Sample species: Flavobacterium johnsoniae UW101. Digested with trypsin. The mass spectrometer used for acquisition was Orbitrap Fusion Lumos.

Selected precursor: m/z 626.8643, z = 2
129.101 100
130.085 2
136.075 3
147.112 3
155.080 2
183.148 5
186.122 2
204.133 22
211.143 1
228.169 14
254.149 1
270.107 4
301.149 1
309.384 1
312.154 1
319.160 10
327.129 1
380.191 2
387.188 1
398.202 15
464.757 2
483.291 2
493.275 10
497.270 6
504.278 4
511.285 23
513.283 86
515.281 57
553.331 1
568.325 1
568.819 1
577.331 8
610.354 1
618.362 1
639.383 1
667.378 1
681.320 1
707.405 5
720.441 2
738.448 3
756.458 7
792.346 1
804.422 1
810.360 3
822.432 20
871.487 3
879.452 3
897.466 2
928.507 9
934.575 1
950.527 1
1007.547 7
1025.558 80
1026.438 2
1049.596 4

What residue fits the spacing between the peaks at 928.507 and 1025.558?
The residue matching the gap of 97.051 is proline (P), residue mass 97.053.

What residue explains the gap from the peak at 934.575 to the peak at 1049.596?
It works out to 115.021, which fits aspartate (D) (residue mass 115.027).

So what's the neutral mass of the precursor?
1251.714 Da. Working: subtract the proton mass 1.00728 from the m/z, then multiply by 2.

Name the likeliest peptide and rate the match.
{"VKPGDKIPVDGK": "99%"}

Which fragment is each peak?
129.101 (y1-H2O) | 130.085 (y1-NH3) | 147.112 (y1) | 155.080 (internal-PG) | 186.122 (y2-H2O) | 204.133 (y2) | 211.143 (b2-NH3) | 228.169 (b2) | 270.107 (internal-PGD) | 301.149 (y3-H2O) | 312.154 (internal-PVD) | 319.160 (y3) | 398.202 (internal-KPGD) | 464.757 (y9++) | 497.270 (b5) | 504.278 (y10-H2O++) | 511.285 (internal-PGDKI) | 513.283 (y10++) | 515.281 (y5) | 568.325 (y11-H2O++) | 568.819 (y11-NH3++) | 577.331 (y11++) | 610.354 (y6-H2O) | 720.441 (b7-H2O) | 738.448 (b7) | 756.458 (y7) | 871.487 (y8) | 928.507 (y9) | 934.575 (b9) | 1007.547 (y10-H2O) | 1025.558 (y10) | 1049.596 (b10)

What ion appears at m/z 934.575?
The ion b9 accounts for m/z 934.575: the first 9 residues (VKPGDKIPV), charge 1+.

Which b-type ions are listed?
b2, b5, b7, b9 and b10.

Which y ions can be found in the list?
y1, y2, y3, y5, y7, y8, y9, y10 and y11.